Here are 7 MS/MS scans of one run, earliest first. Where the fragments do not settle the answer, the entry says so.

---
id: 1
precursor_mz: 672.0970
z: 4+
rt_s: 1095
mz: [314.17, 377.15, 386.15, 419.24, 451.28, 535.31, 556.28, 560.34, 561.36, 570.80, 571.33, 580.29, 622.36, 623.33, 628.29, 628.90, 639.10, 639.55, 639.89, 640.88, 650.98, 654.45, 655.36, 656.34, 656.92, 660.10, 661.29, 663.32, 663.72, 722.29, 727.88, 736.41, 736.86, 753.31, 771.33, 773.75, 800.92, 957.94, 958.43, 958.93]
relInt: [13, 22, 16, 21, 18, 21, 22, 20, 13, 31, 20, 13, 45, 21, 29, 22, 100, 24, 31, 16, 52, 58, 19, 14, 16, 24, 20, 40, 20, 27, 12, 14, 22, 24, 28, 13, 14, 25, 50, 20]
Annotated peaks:
314.17 b3^2+
386.15 b5^2+
419.24 b1
451.28 y1
556.28 b2
570.80 y5^2+
580.29 y2
639.10 y12^3+
663.32 b10-H2O^2+
736.86 y8^2+
753.31 b5-H2O
771.33 b5
773.75 b12^2+
800.92 y9^2+
958.43 y12^2+
Matches:
#1 [+304.2071]-NHAGSPGC[+57.0215]EESDAGK[+304.2071]EK[+304.2071] - very strong
Formula: C93[13C]21H184N26[15N]6O39S | Intensity explained: 41%

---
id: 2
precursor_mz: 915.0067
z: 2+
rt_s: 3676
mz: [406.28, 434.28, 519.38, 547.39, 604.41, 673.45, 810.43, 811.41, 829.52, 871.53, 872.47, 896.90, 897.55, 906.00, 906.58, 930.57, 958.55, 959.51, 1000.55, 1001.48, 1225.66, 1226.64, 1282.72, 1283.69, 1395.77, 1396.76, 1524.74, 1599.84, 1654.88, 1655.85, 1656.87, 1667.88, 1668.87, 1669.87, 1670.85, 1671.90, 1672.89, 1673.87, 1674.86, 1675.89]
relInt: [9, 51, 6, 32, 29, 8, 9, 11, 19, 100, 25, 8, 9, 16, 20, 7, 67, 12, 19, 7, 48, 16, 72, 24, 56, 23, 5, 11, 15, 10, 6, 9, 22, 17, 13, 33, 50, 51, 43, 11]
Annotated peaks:
406.28 a1
434.28 b1
519.38 a2
547.39 b2
604.41 b3
811.41 b5-H2O
829.52 b5
871.53 y8
872.47 y8 M+1
906.00 parent-H2O^2+
930.57 a6
958.55 b6
959.51 b6 M+1
1000.55 y9
1001.48 y9 M+1
1225.66 y11
1226.64 y11 M+1
1282.72 y12
1395.77 y13
1396.76 y13 M+1
1524.74 b12-NH3
1654.88 b13
1655.85 b13 M+1
Matches:
#1 [+304.2071]-ELGPQEPTGSQLLR - very strong
Formula: C73[13C]7H134N20[15N]2O26 | Intensity explained: 65%

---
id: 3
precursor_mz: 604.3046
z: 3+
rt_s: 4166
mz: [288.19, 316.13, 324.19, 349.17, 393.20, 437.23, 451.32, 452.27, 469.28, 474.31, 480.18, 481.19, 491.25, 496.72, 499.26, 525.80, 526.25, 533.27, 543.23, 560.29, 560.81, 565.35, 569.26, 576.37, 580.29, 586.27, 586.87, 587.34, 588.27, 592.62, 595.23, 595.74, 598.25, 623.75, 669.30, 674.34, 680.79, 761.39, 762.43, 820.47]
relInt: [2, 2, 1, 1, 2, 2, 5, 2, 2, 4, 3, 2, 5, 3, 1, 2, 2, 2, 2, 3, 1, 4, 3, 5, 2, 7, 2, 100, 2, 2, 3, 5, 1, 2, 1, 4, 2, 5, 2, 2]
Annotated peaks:
474.31 y4
525.80 b6^2+
560.29 b7-H2O^2+
565.35 b2
569.26 b7^2+
586.27 y5-NH3
674.34 y6
761.39 y7
Matches:
#1 [+304.2071]-M[+15.9949]LPDC[+57.0215]LSAEGELR - strong
Formula: C69[13C]7H128N18[15N]2O26S2 | Intensity explained: 16%

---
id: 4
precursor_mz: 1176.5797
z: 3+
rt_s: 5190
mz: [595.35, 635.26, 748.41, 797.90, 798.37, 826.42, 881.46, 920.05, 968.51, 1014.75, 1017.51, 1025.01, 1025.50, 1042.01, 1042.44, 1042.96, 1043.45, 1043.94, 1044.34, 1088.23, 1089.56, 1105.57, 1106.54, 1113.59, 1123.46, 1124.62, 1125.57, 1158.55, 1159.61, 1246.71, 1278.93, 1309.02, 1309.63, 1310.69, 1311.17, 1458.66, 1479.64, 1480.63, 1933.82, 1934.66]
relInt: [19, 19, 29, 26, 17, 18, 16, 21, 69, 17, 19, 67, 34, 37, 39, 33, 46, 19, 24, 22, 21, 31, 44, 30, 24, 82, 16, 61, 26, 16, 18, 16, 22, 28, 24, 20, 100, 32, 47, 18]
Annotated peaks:
595.35 y3
797.90 y14^2+
826.42 b8-H2O
881.46 y7
968.51 y8
1025.01 y19^2+
1089.56 b20^2+ or y20^2+
1124.62 y10
1125.57 y10 M+1
1278.93 y23^2+
1458.66 b29-NH3^2+ or b29-H2O^2+
1479.64 b13
1480.63 b13 M+1
1933.82 b18
1934.66 b18 M+1
Matches:
#1 [+42.0106]-AGDSEQTLQNHQQPNGGEPFLIGVSGGTASGK[+304.2071] - strong
Formula: C143[13C]7H236N42[15N]2O54 | Intensity explained: 45%

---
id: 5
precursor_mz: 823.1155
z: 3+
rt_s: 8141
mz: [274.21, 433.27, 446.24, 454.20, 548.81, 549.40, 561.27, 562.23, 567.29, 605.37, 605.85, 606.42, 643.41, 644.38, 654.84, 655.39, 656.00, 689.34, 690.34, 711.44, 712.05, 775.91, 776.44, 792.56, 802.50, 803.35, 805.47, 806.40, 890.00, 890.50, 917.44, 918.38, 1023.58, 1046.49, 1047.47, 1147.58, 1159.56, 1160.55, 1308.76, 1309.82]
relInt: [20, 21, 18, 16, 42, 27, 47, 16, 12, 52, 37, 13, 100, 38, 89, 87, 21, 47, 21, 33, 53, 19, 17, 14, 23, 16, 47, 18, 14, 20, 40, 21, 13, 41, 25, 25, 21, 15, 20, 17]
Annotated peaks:
274.21 y2
433.27 b1
446.24 y4
548.81 b7^2+
561.27 y5
562.23 y5 M+1
605.37 b8^2+
643.41 b3
644.38 b3 M+1
654.84 b9^2+
689.34 y6
690.34 y6 M+1
711.44 b10^2+
775.91 b11^2+
802.50 y7
890.50 b13^2+
917.44 y8
918.38 y8 M+1
1046.49 y9
1047.47 y9 M+1
1147.58 b18^2+
1159.56 y10
1160.55 y10 M+1
1308.76 b9
1309.82 b9 M+1
Matches:
#1 [+304.2071]-QPIPVQELVLEDLQDGDVR - very strong
Formula: C102[13C]7H180N26[15N]2O36 | Intensity explained: 67%

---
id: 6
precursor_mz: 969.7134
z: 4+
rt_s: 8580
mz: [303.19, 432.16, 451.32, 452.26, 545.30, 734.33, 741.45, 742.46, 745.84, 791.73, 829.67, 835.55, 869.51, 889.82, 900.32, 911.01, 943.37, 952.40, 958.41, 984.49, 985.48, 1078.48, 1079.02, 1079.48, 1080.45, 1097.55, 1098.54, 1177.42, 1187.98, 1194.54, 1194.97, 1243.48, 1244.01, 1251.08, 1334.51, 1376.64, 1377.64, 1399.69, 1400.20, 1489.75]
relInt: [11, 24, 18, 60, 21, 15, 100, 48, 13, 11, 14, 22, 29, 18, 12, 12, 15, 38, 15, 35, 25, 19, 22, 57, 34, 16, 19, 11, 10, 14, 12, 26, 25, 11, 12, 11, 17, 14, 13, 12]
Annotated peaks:
303.19 y2
432.16 y3
452.26 b1
545.30 y4
734.33 b4
741.45 y6
742.46 y6 M+1
835.55 b5
869.51 y7
984.49 y8
985.48 y8 M+1
1078.48 b16^2+
1079.48 b7
1080.45 b7 M+1
1097.55 y9
1177.42 b18-H2O^2+
1194.54 y19^2+
1251.08 y20^2+
1376.64 b10
1489.75 b11
Matches:
#1 [+304.2071]-M[+15.9949]PGQTEDPAELM[+15.9949]LENYDTMYLLDQPVLEQR - weak
#2 [+304.2071]-M[+15.9949]PGQTEDPAELMLENYDTM[+15.9949]YLLDQPVLEQR - very weak

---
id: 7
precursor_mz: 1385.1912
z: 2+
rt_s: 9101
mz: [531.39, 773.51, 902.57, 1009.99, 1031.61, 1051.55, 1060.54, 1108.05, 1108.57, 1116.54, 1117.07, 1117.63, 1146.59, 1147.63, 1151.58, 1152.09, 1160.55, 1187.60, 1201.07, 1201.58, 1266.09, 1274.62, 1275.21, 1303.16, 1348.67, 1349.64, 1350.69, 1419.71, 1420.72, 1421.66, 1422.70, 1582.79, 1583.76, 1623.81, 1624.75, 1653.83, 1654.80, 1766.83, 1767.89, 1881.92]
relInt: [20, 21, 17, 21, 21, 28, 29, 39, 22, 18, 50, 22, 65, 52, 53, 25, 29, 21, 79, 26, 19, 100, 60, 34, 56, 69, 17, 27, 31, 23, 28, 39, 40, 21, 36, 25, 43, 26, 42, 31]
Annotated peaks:
531.39 b2
773.51 b4
902.57 b5
1009.99 b15^2+
1031.61 b6
1116.54 y10
1117.07 b17^2+
1146.59 b7
1147.63 b7 M+1
1160.55 b18^2+
1187.60 y11
1274.62 b20^2+
1348.67 b9
1350.69 y12
1419.71 b10
1421.66 y13
1582.79 b11
1583.76 b11 M+1
1623.81 y15
1653.83 b12
1766.83 b13
Matches:
#1 [+304.2071]-LLLEEEDSDAYALNHTLSVEGF - very strong
Formula: C117[13C]7H190N26[15N]2O43 | Intensity explained: 50%

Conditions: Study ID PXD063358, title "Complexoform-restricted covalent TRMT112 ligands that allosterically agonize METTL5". The specimen is from Homo sapiens. Sample details: strain: Ramos; material: cells; extract: streptavidin enrichment of probe-labelled proteins (protein-directed ABPP); method: TMT multiplex, MS3, Orbitrap; multiplexed conditions: DMSO or competitors FWG-1A, FWG-1B, FWG-2A, FWG-2B (50 µM, 3 h) followed by alkyne probes FWG-3A, FWG-3B, FWG-4A, FWG-4B (10 µM, 1 h); fraction: 05. The proteins underwent trypsin digestion. Dissociation method: CID. Fragments were measured at unit resolution, so match them within 0.5 m/z.